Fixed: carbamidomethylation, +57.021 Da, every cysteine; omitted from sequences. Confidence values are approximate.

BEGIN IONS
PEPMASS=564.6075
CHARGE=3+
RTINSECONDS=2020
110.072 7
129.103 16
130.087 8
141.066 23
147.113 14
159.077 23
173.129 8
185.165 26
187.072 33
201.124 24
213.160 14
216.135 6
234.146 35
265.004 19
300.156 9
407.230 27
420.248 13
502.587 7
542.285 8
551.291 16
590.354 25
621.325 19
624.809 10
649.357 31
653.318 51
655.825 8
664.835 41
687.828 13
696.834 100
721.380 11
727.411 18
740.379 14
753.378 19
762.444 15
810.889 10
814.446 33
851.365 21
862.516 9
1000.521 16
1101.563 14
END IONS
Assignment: ADLSGM[+15.9949]TWSHGLSVSK
Probability correct: 0.99
Also possible: none
Calculated mass: 1690.7985 Da; Precursor error: +1.3 ppm; Intensity explained: 72%; Bond coverage: 13 of 15; Protein match: Serpin B4 (SERPINB4, P48594); Location: 312-327; Species: Homo sapiens; Measured neutral mass: 1690.801 Da
Identified fragments: imm(H) 110.072 | y1-H2O 129.103 | y1-NH3 130.087 | y1 147.113 | a2 159.077 | LS-CO internal 173.129 | b2 187.072 | LS internal 201.124 | y2-H2O 216.135 | y2 234.146 | b3 300.156 | y4 420.248 | y14^3 502.587 | y10-H2O^2 542.285 | y10^2 551.291 | y6 590.354 | y11^2 624.809 | y12^2 653.318 | y13-CH4SO^2 664.835 | y13-H2O^2 687.828 | y13^2 696.834 | y14-CH4SO^2 721.380 | y7 727.411 | y14^2 753.378 | y15^2 810.889 | y8 814.446 | y9 1000.521 | y10 1101.563

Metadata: Sample organism: Homo sapiens. Peptide fragmentation: HCD.